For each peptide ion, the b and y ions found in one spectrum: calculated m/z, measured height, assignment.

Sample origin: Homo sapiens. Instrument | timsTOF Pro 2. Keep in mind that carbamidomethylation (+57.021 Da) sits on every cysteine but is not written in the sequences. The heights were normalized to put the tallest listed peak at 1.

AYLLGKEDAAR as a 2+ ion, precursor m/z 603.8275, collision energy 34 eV
<peaks>
235.1077,0.177 [b_2]
246.1561,0.073 [y_2]
317.1932,0.210 [y_3]
348.1918,0.342 [b_3]
432.2201,0.210 [y_4]
461.2758,0.081 [b_4]
518.2973,0.116 [b_5]
561.2627,0.206 [y_5]
689.3577,0.212 [y_6]
746.3792,1.000 [y_7]
775.4349,0.020 [b_7]
859.4632,0.631 [y_8]
890.4618,0.051 [b_8]
972.5472,0.248 [y_9]
1135.6106,0.043 [y_10]
</peaks>

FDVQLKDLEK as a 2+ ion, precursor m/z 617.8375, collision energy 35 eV
<peaks>
263.1026,0.460 [b_2]
276.1554,0.248 [y_2]
362.1711,0.406 [b_3]
389.2395,0.797 [y_3]
490.2296,0.203 [b_4]
504.2664,1.000 [y_4]
603.3137,0.284 [b_5]
632.3614,0.800 [y_5]
731.4086,0.137 [b_6]
745.4454,0.961 [y_6]
846.4356,0.245 [b_7]
873.5040,0.394 [y_7]
959.5197,0.045 [b_8]
972.5724,0.069 [y_8]
1087.5994,0.155 [y_9]
1088.5623,0.113 [b_9]
</peaks>

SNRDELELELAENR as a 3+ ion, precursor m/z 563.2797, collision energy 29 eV
<peaks>
289.1619,0.072 [y_2]
418.2045,0.561 [y_3]
479.2354,0.453 [b_8++]
489.2416,1.000 [y_4]
602.2529,0.281 [b_5]
602.3256,0.518 [y_5]
715.3369,0.374 [b_6]
731.3682,0.187 [y_6]
844.3795,0.396 [b_7]
844.4523,0.259 [y_7]
1086.5062,0.151 [b_9]
</peaks>

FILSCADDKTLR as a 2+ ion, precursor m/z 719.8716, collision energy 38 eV
<peaks>
261.1598,1.000 [b_2]
374.2438,0.783 [b_3]
461.2758,0.413 [b_4]
517.3456,0.543 [y_4]
621.3065,0.087 [b_5]
632.3726,0.384 [y_5]
747.3995,0.333 [y_6]
818.4366,0.602 [y_7]
978.4673,0.384 [y_8]
1050.4924,0.203 [b_9]
1065.4994,0.949 [y_9]
1151.5402,0.094 [b_10]
1178.5834,0.826 [y_10]
</peaks>

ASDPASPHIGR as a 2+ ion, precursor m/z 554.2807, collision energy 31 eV
<peaks>
274.1034,0.370 [b_3]
345.2245,0.481 [y_3]
371.1561,0.309 [b_4]
442.1932,0.296 [b_5]
482.2834,0.667 [y_4]
579.3362,0.667 [y_5]
666.3682,0.543 [y_6]
737.4053,0.617 [y_7]
763.3369,0.580 [b_8]
834.4581,1.000 [y_8]
949.4850,0.519 [y_9]
</peaks>

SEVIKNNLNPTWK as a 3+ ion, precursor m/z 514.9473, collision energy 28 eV
<peaks>
266.1499,0.680 [y_4++]
333.1921,1.000 [y_2]
393.2112,0.894 [b_7++]
434.2398,0.586 [y_3]
531.2925,0.347 [y_4]
557.8038,0.693 [y_9++]
605.8250,0.626 [b_11++]
614.3458,0.733 [y_10++]
645.3355,0.613 [y_5]
663.8801,0.453 [y_11++]
785.4152,0.493 [b_7]
872.4625,0.680 [y_7]
986.5054,0.307 [y_8]
1114.6003,0.133 [y_9]
</peaks>

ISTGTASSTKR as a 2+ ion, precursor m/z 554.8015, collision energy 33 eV
<peaks>
404.2616,0.385 [y_3]
491.2936,0.096 [y_4]
578.3256,0.875 [y_5]
649.3628,0.404 [y_6]
750.4105,1.000 [y_7]
807.4319,0.240 [y_8]
908.4796,0.298 [y_9]
995.5116,0.394 [y_10]
</peaks>

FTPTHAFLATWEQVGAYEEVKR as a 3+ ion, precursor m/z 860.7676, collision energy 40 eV
<peaks>
303.2139,1.000 [y_2]
402.2823,0.539 [y_3]
476.2484,0.831 [y_8++]
531.3250,0.584 [y_4]
544.2822,0.938 [b_10++]
589.8118,0.938 [y_10++]
637.3218,0.815 [b_11++]
654.3331,0.369 [y_11++]
655.3198,0.154 [b_6]
660.3675,0.400 [y_5]
797.8967,0.169 [y_13++]
823.4308,0.769 [y_6]
833.4152,0.554 [y_14++]
894.4680,0.815 [y_7]
915.4723,0.369 [b_8]
951.4894,0.877 [y_8]
986.5095,0.815 [b_9]
1050.5579,0.708 [y_9]
1087.5571,0.662 [b_10]
1166.5897,0.169 [y_20++]
1178.6165,0.692 [y_10]
1307.6591,0.354 [y_11]
1402.6790,0.185 [b_12]
1493.7383,0.154 [y_12]
1530.7375,0.200 [b_13]
</peaks>

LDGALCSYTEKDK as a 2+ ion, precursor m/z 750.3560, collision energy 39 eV
<peaks>
229.1183,0.780 [b_2]
262.1397,0.440 [y_2]
286.1397,1.000 [b_3]
357.1768,0.899 [b_4]
390.2347,0.743 [y_3]
470.2609,0.560 [b_5]
519.2773,0.220 [y_4]
620.3250,0.670 [y_5]
630.2916,0.092 [b_6]
783.3883,0.193 [y_6]
870.4203,0.440 [y_7]
1030.4509,0.183 [y_8]
1143.5350,0.633 [y_9]
1214.5721,0.504 [y_10]
1271.5936,0.193 [y_11]
1386.6206,0.248 [y_12]
</peaks>